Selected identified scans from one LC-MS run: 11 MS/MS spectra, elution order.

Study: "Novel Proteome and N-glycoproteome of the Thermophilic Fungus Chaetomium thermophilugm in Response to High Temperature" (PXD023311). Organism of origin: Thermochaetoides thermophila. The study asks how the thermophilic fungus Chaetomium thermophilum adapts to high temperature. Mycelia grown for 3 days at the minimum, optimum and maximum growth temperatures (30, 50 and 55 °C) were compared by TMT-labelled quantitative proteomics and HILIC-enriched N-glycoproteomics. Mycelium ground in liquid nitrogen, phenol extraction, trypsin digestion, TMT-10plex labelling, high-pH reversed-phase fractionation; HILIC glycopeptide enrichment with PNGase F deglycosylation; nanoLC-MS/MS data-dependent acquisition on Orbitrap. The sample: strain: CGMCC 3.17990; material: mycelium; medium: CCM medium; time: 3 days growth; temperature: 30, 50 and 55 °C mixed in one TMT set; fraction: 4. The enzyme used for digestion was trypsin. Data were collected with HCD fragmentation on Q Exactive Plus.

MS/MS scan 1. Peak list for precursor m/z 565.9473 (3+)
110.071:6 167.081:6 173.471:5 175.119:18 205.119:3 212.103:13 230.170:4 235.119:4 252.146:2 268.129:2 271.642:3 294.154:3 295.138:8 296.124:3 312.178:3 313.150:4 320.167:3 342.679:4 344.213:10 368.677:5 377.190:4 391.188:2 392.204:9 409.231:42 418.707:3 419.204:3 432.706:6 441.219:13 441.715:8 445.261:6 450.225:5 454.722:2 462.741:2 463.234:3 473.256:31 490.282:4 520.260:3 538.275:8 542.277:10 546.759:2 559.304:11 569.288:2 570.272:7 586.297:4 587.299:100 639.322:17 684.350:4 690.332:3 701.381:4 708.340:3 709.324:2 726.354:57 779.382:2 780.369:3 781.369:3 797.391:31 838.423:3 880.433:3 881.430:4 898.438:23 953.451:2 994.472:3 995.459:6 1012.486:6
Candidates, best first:
1) [+229.1629]-NENPNTASTEPHR: 99%
Protein's organism: Chaetomium thermophilum
Identified fragments: {"110.071": "H immonium", "175.119": "y1", "205.119": "y3++", "212.103": "internal NP", "230.170": "intact tag", "235.119": "internal PH", "295.138": "internal PNT-H2O", "312.178": "y2", "313.150": "internal PNT", "320.167": "y5++", "344.213": "b1", "392.204": "y3-NH3", "409.231": "y3", "445.261": "a2", "473.256": "b2", "520.260": "y4-H2O", "538.275": "y4", "546.759": "y10-NH3++", "559.304": "a3", "569.288": "b3-H2O", "570.272": "b3-NH3", "587.299": "b3", "639.322": "y5", "684.350": "b4", "708.340": "y6-H2O", "709.324": "y6-NH3", "726.354": "y6", "779.382": "y7-H2O", "781.369": "b5-NH3", "797.391": "y7", "880.433": "y8-H2O", "881.430": "b6-H2O", "898.438": "y8", "953.451": "b7-NH3", "994.472": "y9-H2O", "995.459": "y9-NH3", "1012.486": "y9"}

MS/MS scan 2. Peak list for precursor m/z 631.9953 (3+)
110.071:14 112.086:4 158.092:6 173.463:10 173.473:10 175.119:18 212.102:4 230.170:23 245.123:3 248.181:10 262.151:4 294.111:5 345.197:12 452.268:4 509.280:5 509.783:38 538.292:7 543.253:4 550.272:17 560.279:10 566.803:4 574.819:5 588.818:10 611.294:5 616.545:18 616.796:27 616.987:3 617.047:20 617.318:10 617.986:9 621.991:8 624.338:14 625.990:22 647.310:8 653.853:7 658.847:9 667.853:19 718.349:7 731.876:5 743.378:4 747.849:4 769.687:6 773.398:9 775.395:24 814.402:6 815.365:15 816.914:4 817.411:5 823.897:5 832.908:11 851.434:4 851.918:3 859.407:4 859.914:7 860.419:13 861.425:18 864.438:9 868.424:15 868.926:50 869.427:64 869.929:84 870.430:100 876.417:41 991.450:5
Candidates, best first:
1) [+229.1629]-DSNK[+229.1629]DGTASPNSSR: 99%
Protein's organism: Chaetomium thermophilum
Identified fragments: {"112.086": "R-NH3 immonium", "158.092": "y1-NH3", "175.119": "y1", "230.170": "intact tag", "245.123": "y2-NH3", "262.151": "y2", "345.197": "b1", "452.268": "b4++", "509.783": "b5++", "538.292": "b6++", "543.253": "y5-NH3", "560.279": "y5", "588.818": "b7++", "624.338": "b8++", "625.990": "precursor-H2O+++", "647.310": "y6", "658.847": "b9-H2O++", "667.853": "b9++", "718.349": "y7", "731.876": "y12++", "773.398": "b11++", "775.395": "y13++", "816.914": "b12++", "817.411": "b12++ iso1", "851.434": "b13-H2O++", "851.918": "b13-NH3++", "876.417": "y9", "991.450": "y10"}

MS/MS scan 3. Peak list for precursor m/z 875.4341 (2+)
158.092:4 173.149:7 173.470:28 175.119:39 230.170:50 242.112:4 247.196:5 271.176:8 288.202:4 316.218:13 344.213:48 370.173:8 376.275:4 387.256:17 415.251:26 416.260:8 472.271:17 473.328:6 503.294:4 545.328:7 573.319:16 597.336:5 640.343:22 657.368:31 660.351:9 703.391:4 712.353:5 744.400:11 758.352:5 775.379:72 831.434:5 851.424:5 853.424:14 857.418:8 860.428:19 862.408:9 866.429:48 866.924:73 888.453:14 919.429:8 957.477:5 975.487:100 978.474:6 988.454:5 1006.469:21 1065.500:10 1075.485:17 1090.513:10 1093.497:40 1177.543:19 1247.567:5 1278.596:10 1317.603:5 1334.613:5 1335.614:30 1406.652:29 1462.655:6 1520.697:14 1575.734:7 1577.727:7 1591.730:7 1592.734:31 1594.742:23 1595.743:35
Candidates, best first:
1) [+229.1629]-NAGTSDSGSSPGSGALR: 99%
Protein's organism: Chaetomium thermophilum
Identified fragments: {"158.092": "y1-NH3", "175.119": "y1", "230.170": "intact tag", "242.112": "internal SPG", "271.176": "y2-NH3", "288.202": "y2", "316.218": "a1", "344.213": "b1", "370.173": "internal PGSGA", "387.256": "a2", "415.251": "b2", "416.260": "y4", "472.271": "b3", "503.294": "y5", "545.328": "a4", "573.319": "b4", "640.343": "y7-NH3", "657.368": "y7", "660.351": "b5", "744.400": "y8", "758.352": "b6-NH3", "775.379": "b6", "831.434": "y9", "862.408": "b7", "866.429": "precursor-H2O++", "866.924": "precursor-NH3++", "888.453": "y10", "919.429": "b8", "957.477": "y11-H2O", "975.487": "y11", "978.474": "a9", "988.454": "b9-H2O", "1006.469": "b9", "1065.500": "a10", "1075.485": "b10-H2O", "1090.513": "y12", "1093.497": "b10", "1177.543": "y13", "1247.567": "b12", "1278.596": "y14", "1317.603": "y15-H2O", "1334.613": "b13", "1335.614": "y15", "1406.652": "y16", "1462.655": "b15", "1575.734": "b16"}

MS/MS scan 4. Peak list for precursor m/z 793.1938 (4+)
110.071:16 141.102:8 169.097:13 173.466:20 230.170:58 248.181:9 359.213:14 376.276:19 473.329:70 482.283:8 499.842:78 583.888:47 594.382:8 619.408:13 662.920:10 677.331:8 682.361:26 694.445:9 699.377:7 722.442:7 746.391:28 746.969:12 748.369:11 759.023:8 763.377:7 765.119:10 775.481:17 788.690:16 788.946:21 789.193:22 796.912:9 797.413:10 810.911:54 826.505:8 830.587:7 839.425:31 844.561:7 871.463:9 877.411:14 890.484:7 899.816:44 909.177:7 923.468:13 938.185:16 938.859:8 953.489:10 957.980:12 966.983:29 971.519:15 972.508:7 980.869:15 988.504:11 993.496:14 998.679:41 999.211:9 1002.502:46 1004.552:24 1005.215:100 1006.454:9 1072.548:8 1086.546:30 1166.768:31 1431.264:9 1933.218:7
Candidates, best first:
1) [+229.1629]-ESSGSAEEK[+229.1629]QEGPASAPAPAK[+229.1629]PK[+229.1629]: 99%
Protein's organism: Chaetomium thermophilum
Identified fragments: {"141.102": "internal PA-CO", "169.097": "internal PA", "230.170": "intact tag", "359.213": "b1", "376.276": "y1", "473.329": "y2", "499.842": "y5++", "583.888": "y7++", "619.408": "y8++", "662.920": "y9++", "677.331": "b5", "682.361": "b9++", "694.445": "internal PAPAK[+229.1629]", "746.391": "b10++", "746.969": "y11++", "748.369": "b6", "765.119": "y16+++", "775.481": "y12++", "788.690": "precursor-H2O++++", "788.946": "precursor-H2O++++ iso1", "789.193": "precursor-H2O++++ iso2", "810.911": "b11++", "830.587": "y3", "839.425": "b12++", "877.411": "b7", "899.816": "b21+++", "923.468": "b14++", "957.980": "b15-H2O++", "966.983": "b15++", "993.496": "b16-H2O++", "998.679": "y5", "1002.502": "b16++", "1006.454": "b8", "1086.546": "b18++", "1166.768": "y7"}

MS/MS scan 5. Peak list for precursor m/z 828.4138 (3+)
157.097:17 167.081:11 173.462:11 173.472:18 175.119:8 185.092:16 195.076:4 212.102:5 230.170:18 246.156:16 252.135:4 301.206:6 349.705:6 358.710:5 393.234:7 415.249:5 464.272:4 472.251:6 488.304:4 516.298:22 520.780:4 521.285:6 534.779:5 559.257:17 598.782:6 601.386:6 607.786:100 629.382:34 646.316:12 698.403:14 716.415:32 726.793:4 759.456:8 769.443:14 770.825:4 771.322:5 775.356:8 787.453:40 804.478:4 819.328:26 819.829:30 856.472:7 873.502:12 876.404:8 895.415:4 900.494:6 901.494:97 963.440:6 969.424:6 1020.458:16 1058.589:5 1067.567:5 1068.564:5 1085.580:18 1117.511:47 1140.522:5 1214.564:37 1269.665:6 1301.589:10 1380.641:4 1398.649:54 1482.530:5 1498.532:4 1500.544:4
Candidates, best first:
1) [+229.1629]-ANTLSANPSPSPPGSTESSPEAR: 99%
Protein's organism: Chaetomium thermophilum
Identified fragments: {"157.097": "internal PS-CO", "167.081": "internal PS-H2O", "175.119": "y1", "185.092": "internal PS", "212.102": "internal NP", "230.170": "intact tag", "246.156": "y2", "252.135": "internal PPG", "301.206": "b1", "415.249": "b2", "472.251": "y4", "488.304": "a3", "516.298": "b3", "559.257": "y11++", "598.782": "y12-H2O++", "601.386": "a4", "607.786": "y12++", "629.382": "b4", "646.316": "y6", "698.403": "b5-H2O", "716.415": "b5", "759.456": "a6", "769.443": "b6-H2O", "775.356": "y7", "787.453": "b6", "873.502": "a7", "876.404": "y8", "901.494": "b7", "963.440": "y9", "1020.458": "y10", "1067.567": "b9-H2O", "1068.564": "b9-H2O iso1", "1085.580": "b9", "1117.511": "y11", "1214.564": "y12", "1269.665": "b11", "1301.589": "y13", "1380.641": "y14-H2O", "1398.649": "y14"}

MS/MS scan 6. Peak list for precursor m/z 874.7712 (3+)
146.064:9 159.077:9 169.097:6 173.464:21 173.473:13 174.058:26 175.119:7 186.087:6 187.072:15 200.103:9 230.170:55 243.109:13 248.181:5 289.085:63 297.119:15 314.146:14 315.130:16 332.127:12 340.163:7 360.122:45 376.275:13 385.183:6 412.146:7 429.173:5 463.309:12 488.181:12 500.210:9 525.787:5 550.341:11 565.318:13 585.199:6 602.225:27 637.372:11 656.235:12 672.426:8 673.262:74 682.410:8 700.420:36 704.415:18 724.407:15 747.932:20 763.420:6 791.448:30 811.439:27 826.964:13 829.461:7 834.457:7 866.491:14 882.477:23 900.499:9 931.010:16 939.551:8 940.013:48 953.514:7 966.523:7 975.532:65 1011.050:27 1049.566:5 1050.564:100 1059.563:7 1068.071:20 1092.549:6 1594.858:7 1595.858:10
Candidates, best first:
1) [+42.0106]-MDAQNAAEPASSK[+229.1629]PAASSSSSK[+229.1629]: 99%
Protein's organism: Chaetomium thermophilum
Identified fragments: {"146.064": "a1", "159.077": "internal AS", "169.097": "internal PA", "174.058": "b1", "186.087": "internal NA", "187.072": "internal DA", "200.103": "internal AQ", "230.170": "intact tag", "243.109": "internal QN", "289.085": "b2", "314.146": "internal AQN", "315.130": "internal DAQ", "332.127": "a3", "360.122": "b3", "376.275": "y1", "385.183": "internal AQNA", "429.173": "internal DAQN", "463.309": "y2", "488.181": "b4", "525.787": "y9++", "550.341": "y3", "585.199": "b5-NH3", "602.225": "b5", "637.372": "y4", "656.235": "b6-NH3", "673.262": "b6", "700.420": "internal PASSK[+229.1629]", "704.415": "y10++", "724.407": "y5", "747.932": "y11++", "791.448": "y12++", "811.439": "y6", "826.964": "y13++", "866.491": "y14-H2O++", "882.477": "y7", "931.010": "y15-H2O++", "940.013": "y15++", "953.514": "y8", "966.523": "y16-H2O++", "975.532": "y16++", "1011.050": "y17++", "1050.564": "y9", "1059.563": "y18-NH3++", "1068.071": "y18++"}

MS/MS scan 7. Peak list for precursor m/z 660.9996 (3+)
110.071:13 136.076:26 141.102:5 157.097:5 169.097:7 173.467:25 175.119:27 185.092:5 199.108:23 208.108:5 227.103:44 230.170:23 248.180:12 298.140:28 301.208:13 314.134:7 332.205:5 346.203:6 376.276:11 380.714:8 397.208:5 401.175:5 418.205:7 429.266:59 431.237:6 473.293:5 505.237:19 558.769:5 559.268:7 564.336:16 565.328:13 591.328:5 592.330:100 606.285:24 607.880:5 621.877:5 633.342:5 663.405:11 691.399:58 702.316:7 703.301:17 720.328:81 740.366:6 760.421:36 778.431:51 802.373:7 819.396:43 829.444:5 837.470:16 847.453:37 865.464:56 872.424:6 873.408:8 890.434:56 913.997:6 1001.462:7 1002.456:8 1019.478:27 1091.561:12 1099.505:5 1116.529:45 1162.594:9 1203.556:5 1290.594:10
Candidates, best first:
1) [+229.1629]-AQYVSSPEAVNTSNER: 99%
Protein's organism: Chaetomium thermophilum
Identified fragments: {"136.076": "Y immonium", "157.097": "internal SP-CO", "175.119": "y1", "185.092": "internal SP", "199.108": "internal PE-CO", "227.103": "internal PE", "230.170": "intact tag", "298.140": "internal PEA", "301.208": "b1", "314.134": "internal SPE", "397.208": "internal PEAV", "401.175": "y3-NH3", "418.205": "y3", "429.266": "b2", "505.237": "y4", "558.769": "y10++", "559.268": "y10++ iso1", "564.336": "a3", "592.330": "b3", "606.285": "y5", "663.405": "a4", "691.399": "b4", "702.316": "y6-H2O", "703.301": "y6-NH3", "720.328": "y6", "760.421": "b5-H2O", "778.431": "b5", "802.373": "y7-NH3", "819.396": "y7", "837.470": "a6", "847.453": "b6-H2O", "865.464": "b6", "872.424": "y8-H2O", "873.408": "y8-NH3", "890.434": "y8", "1001.462": "y9-H2O", "1002.456": "y9-NH3", "1019.478": "y9", "1091.561": "b8", "1099.505": "y10-NH3", "1116.529": "y10", "1162.594": "b9", "1203.556": "y11", "1290.594": "y12"}

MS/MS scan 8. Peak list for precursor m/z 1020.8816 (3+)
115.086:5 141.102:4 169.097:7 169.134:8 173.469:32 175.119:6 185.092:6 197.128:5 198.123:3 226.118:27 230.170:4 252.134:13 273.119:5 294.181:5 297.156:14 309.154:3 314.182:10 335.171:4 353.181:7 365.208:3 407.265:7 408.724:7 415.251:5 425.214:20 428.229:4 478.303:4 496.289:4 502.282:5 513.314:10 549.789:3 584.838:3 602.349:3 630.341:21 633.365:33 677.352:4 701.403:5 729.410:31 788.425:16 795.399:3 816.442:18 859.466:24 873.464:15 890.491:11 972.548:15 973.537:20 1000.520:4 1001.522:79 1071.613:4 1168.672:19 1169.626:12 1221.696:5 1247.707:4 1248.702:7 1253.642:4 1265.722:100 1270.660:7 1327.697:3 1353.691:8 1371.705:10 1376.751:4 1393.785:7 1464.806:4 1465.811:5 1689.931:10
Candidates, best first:
1) [+229.1629]-NASQVSGQPATTPQAQPPVIASSTPLQR: 99%
Protein's organism: Chaetomium thermophilum
Identified fragments: {"141.102": "internal PA-CO", "169.097": "internal PA", "169.134": "internal PV-CO", "175.119": "y1", "197.128": "internal PV", "198.123": "internal QP-CO", "226.118": "internal QP", "230.170": "intact tag", "273.119": "internal SGQ", "294.181": "internal PPV", "297.156": "internal QPA", "407.265": "internal PPVI", "415.251": "b2", "425.214": "internal PQAQ", "478.303": "internal PPVIA", "496.289": "y4-NH3", "502.282": "b3", "513.314": "y4", "584.838": "y11++", "602.349": "a4", "630.341": "b4", "633.365": "y12++", "729.410": "b5", "788.425": "y7", "816.442": "b6", "859.466": "y8", "873.464": "b7", "972.548": "y9", "1001.522": "b8", "1071.613": "y10", "1168.672": "y11", "1247.707": "y12-H2O", "1248.702": "y12-NH3", "1253.642": "b11-NH3", "1265.722": "y12", "1270.660": "b11", "1353.691": "b12-H2O", "1371.705": "b12", "1376.751": "y13-NH3", "1393.785": "y13", "1464.806": "y14", "1465.811": "y14 iso1", "1689.931": "y16"}

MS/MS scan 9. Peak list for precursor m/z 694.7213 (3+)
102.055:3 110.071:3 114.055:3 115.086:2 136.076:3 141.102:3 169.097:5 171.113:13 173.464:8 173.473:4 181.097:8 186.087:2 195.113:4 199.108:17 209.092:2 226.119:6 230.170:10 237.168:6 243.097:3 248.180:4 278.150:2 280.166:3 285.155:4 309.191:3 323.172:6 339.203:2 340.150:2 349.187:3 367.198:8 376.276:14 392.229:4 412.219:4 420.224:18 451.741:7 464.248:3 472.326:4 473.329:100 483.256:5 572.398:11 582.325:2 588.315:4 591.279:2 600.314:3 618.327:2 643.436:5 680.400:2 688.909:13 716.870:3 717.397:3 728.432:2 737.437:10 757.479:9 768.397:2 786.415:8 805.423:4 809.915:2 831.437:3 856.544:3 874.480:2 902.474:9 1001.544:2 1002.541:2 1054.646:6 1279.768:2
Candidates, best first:
1) [+42.0106]-AEPTPAPPPQPTVNAVPK[+229.1629]: 99%
Protein's organism: Chaetomium thermophilum
Identified fragments: {"102.055": "E immonium", "114.055": "b1", "141.102": "internal PA-CO", "169.097": "internal PA", "171.113": "internal AV", "181.097": "internal PT-H2O", "186.087": "internal NA", "195.113": "internal PP", "199.108": "internal PT", "226.119": "internal PQ", "230.170": "intact tag", "237.168": "y2++", "243.097": "b2", "285.155": "internal VNA", "323.172": "internal PPQ", "340.150": "b3", "367.198": "internal PTPA", "376.276": "y1", "412.219": "internal PTVN", "420.224": "internal PPPQ", "464.248": "internal PTPAP", "473.329": "y2", "483.256": "internal PTVNA", "572.398": "y3", "582.325": "internal PTVNAV", "588.315": "internal PAPPPQ", "591.279": "b6-H2O", "618.327": "internal PPPQPT", "643.436": "y4", "680.400": "y11-NH3++", "688.909": "y11++", "728.432": "y12-H2O++", "737.437": "y12++", "757.479": "y5", "856.544": "y6", "1054.646": "y8", "1279.768": "y10"}

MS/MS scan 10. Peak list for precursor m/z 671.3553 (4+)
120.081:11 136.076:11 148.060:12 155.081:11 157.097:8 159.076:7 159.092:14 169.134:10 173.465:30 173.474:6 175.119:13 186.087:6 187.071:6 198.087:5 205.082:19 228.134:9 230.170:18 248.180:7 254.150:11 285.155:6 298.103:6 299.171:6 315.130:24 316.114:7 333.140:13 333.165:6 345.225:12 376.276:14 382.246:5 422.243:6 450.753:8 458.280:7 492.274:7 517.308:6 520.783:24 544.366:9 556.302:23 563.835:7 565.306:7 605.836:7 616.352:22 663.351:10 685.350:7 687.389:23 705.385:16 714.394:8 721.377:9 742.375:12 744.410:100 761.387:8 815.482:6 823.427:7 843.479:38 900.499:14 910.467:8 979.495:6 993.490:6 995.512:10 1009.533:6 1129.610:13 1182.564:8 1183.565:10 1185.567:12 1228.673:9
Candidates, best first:
1) [+229.1629]-EVTGAGVGTGAVQAAQGGTVGPVGVQGE: 90%
Protein's organism: Chaetomium thermophilum
Identified fragments: {"148.060": "y1", "155.081": "internal GP", "157.097": "internal GV", "159.076": "internal TG", "186.087": "internal QG", "187.071": "y2-H2O", "205.082": "y2", "228.134": "internal VQ", "230.170": "intact tag", "254.150": "internal VGP", "285.155": "internal GVQ", "299.171": "internal AVQ", "315.130": "y3-H2O", "316.114": "y3-NH3", "333.140": "y3", "458.280": "b2", "616.352": "b4", "685.350": "y7", "687.389": "b5", "742.375": "y8", "744.410": "b6", "815.482": "a7", "823.427": "y9-H2O", "843.479": "b7", "900.499": "b8", "1129.610": "b11", "1228.673": "b12"}

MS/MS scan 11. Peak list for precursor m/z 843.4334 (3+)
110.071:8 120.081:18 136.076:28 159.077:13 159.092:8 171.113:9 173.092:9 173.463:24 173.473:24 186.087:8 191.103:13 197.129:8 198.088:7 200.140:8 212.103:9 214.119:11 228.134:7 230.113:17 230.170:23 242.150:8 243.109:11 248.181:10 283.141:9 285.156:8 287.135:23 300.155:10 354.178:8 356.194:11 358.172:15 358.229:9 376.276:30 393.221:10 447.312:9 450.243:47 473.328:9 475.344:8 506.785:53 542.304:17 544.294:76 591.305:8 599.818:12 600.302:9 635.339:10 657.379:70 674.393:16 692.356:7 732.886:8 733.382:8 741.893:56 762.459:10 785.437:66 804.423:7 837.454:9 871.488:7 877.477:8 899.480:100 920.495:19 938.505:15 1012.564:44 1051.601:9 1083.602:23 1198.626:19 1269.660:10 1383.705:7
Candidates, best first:
1) [+229.1629]-QGEIQNLADANVAAAVESAAAGGTA: 90%
Protein's organism: Chaetomium thermophilum
Identified fragments: {"159.077": "internal SA", "171.113": "internal VA", "173.092": "y2-H2O", "186.087": "internal AN", "191.103": "y2", "200.140": "internal NL-CO", "214.119": "internal NV", "228.134": "internal NL", "230.113": "y3-H2O", "230.170": "intact tag", "242.150": "internal IQ", "243.109": "internal QN", "285.156": "internal ANV", "287.135": "y4-H2O", "300.155": "internal GEI", "356.194": "internal IQN", "358.172": "y5-H2O", "358.229": "b1", "544.294": "b3", "657.379": "b4", "785.437": "b5", "871.488": "a6", "899.480": "b6", "1012.564": "b7", "1083.602": "b8", "1198.626": "b9", "1269.660": "b10", "1383.705": "b11"}